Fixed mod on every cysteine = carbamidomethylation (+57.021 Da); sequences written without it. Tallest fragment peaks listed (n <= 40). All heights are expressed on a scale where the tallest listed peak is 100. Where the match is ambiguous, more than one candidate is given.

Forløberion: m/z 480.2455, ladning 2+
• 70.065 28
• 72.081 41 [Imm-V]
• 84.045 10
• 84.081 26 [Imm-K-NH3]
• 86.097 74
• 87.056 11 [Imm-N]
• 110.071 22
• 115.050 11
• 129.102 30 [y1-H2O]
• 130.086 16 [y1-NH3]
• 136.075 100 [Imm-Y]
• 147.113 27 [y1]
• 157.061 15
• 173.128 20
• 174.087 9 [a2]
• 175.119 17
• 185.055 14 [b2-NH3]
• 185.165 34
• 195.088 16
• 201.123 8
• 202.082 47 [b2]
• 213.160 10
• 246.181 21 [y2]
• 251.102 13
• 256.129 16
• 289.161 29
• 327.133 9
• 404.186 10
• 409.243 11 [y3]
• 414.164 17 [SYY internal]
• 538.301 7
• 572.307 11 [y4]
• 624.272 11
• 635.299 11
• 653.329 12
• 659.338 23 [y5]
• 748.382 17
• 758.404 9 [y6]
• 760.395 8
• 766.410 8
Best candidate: SNVSYYVK
Confidence: 99%
PTMs: none
Formula: C44H66N10O14
Monoisotopic mass: 958.4760 Da
Bonds covered: 6 of 7
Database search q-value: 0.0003
Source protein: TRPM2 (MEDL_43346, A0A8S3TJJ3)
Organism: Mytilus edulis

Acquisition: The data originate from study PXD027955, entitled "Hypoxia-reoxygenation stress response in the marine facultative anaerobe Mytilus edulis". Sample: Mytilus edulis. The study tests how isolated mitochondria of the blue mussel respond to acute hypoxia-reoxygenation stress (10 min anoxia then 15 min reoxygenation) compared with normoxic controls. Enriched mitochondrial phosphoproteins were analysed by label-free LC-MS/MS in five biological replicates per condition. Peptides were produced with trypsin as the protease. Spectra were acquired on Q Exactive.